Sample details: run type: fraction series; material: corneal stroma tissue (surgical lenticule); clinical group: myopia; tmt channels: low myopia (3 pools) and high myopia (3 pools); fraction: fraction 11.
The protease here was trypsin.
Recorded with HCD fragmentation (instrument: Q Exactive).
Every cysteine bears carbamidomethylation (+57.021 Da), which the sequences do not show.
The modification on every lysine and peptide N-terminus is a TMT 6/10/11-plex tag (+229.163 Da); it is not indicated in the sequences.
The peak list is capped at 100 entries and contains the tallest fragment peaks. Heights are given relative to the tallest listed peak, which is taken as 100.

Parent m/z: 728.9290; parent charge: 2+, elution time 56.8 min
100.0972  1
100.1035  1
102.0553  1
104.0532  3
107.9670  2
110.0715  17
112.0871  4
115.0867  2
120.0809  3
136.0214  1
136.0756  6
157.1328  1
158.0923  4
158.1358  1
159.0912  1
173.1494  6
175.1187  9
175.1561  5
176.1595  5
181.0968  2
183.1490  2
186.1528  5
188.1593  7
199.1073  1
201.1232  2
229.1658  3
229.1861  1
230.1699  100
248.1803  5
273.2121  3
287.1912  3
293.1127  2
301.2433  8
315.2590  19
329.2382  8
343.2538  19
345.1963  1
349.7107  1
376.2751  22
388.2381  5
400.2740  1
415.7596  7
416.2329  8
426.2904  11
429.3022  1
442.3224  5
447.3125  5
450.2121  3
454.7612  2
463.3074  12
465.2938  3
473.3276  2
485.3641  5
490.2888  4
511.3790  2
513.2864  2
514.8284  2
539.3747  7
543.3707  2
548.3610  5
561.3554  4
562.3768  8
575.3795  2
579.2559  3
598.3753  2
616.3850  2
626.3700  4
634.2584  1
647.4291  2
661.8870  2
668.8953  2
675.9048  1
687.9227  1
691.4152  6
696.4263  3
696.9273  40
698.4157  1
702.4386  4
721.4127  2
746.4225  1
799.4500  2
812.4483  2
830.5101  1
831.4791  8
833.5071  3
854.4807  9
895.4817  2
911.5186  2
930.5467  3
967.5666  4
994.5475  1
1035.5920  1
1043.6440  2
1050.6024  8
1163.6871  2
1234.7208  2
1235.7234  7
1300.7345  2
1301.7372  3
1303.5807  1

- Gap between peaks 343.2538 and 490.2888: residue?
  The difference is 147.0350, which corresponds to methionine (M) with oxidation, residue mass 147.0354.

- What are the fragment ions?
  - imm. E, 102.06
- imm. M, 104.05
- imm. Y, 136.08
- whole tag, 230.17
- a1, 315.26
- b1, 343.25
- y1, 376.28
- b2-CH4SO, 426.29
- y2, 463.31
- b2, 490.29
- b3-CH4SO, 539.37
- y3, 562.38
- a3, 575.38
- y4, 691.42
- prec-CH4SO(2+), 696.93
- b4-CH4SO, 702.44
- b5-CH4SO, 831.48
- y5, 854.48
- b5, 895.48
- b6-CH4SO, 930.55
- y6, 967.57
- b6, 994.55
- y7-CH4SO, 1050.60

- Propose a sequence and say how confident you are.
  LM(+15.99)IYEVSK, almost certain